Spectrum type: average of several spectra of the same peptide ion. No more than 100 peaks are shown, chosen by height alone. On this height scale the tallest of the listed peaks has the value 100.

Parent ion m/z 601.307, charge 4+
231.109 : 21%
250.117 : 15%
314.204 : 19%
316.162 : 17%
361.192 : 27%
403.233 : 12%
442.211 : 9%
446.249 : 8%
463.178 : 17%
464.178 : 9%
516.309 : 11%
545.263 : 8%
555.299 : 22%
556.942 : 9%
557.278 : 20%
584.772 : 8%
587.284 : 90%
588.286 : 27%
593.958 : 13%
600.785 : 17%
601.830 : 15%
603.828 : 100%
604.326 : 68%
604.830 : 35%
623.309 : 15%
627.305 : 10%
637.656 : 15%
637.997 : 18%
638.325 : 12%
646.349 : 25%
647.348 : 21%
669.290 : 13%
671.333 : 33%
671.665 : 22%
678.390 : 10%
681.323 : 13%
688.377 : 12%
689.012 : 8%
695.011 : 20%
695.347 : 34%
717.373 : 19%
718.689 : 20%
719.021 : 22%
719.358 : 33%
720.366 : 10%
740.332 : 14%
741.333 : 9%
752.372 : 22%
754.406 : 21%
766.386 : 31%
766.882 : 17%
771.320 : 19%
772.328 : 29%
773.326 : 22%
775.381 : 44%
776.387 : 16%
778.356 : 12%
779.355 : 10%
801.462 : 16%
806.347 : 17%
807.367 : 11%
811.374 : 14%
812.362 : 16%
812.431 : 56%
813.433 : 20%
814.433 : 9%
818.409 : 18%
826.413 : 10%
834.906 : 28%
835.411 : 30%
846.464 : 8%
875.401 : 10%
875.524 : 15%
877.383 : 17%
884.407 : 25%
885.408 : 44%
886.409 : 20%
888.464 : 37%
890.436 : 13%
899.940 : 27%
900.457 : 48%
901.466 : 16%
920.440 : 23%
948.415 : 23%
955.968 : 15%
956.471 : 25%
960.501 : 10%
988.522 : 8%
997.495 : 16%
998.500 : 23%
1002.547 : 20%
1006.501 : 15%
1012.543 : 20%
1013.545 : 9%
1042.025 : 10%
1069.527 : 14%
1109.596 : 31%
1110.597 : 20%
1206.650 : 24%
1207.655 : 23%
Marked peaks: b2-H2O 231.109; y2 361.192; internal-HGMH 463.178; internal-HGMH 13C 464.178; y9(2+) 555.299; y14(3+) 556.942; y4 587.284; y4 13C 588.286; y10(2+) 603.828; y10(2+) 13C 604.326; y10(2+) 13C2 604.830; y16(3+) 637.656; y16(3+) 13C 637.997; internal-PKPEW 638.325; y17(3+) 671.333; y17(3+) 13C 671.665; b19(3+) 681.323; y18(3+) 695.011; y18(3+) 13C 695.347; y19(3+) 718.689; y19(3+) 13C 719.021; y19(3+) 13C2 719.358; b14(2+) 752.372; y13(2+) 766.386; y13(2+) 13C 766.882; y6 812.431; y6 13C 813.433; y6 13C2 814.433; y14-NH3(2+) 826.413; y14(2+) 834.906; y14(2+) 13C 835.411; y15-H2O(2+) 890.436; b17-NH3(2+) 899.940; y16(2+) 955.968; y16(2+) 13C 956.471; y17-H2O(2+) 997.495; y17(2+) 1006.501; y8 1012.543; y8 13C 1013.545; y18(2+) 1042.025; y9 1109.596; y9 13C 1110.597; y10 1206.650; y10 13C 1207.655
Call: FTAATLEHGMHPPISPKPEWR (99%)
Formula: C110H164N30O29S
Calculated mass: 2401.2001 Da
Share of listed intensity explained: 54%

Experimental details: Species: Zea mays. The peptide ions were fragmented by CID.